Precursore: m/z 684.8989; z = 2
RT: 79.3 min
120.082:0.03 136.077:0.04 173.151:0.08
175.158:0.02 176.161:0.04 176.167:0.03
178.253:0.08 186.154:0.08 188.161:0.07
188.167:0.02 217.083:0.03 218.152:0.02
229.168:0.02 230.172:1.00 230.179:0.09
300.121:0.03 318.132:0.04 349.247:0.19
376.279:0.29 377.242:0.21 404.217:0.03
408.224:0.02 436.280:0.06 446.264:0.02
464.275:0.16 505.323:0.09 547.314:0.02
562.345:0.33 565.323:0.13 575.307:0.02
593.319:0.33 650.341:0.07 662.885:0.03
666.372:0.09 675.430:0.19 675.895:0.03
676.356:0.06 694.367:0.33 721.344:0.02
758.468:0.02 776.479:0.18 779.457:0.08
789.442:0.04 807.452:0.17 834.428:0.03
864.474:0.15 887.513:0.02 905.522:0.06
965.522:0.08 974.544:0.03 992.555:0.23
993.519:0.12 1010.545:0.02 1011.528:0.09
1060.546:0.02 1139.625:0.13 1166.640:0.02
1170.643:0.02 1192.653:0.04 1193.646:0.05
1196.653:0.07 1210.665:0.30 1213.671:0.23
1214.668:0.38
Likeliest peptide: (+229.16)-FSETLGEK(+229.16) [99%]
Modifications: a TMT 6/10/11-plex tag on the N-terminus and a TMT 6/10/11-plex tag on K8
Calculated monoisotopic mass: 1367.7702 Da
Mass error: +9.5 ppm
Bond coverage: 7 of 7
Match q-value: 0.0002
Organism: Desulfitobacterium hafniense
Peaks accounted for:
tag ion: 230.172
y3: 562.345
b4: 694.367
b3: 593.319
y1: 376.279
y7: 992.555
b1: 377.242
a1: 349.247
y4: 675.430
y5: 776.479
b5: 807.452
b2: 464.275
b6: 864.474
a3: 565.323
b7: 993.519
y2: 505.323
a4: 666.372
a5: 779.457
a7: 965.522
b4-H2O: 676.356
y6: 905.522
a2: 436.280
internal SET: 318.132
b5-H2O: 789.442
internal SET-H2O: 300.121
prec-H2O++: 675.895
immonium F: 120.082
y7-H2O: 974.544
internal SE: 217.083
y6-H2O: 887.513
b3-H2O: 575.307
b2-H2O: 446.264
y5-H2O: 758.468

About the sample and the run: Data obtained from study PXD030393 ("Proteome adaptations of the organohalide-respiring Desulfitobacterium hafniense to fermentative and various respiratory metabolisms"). The biological source of the sample is Desulfitobacterium hafniense DCB-2. Sample conditions: strain: DCB-2; material: cells; extract: OFF-Gel peptide fraction; fraction: 02. Digestion protease: trypsin. Instrument: Orbitrap Fusion Lumos; fragmentation: HCD.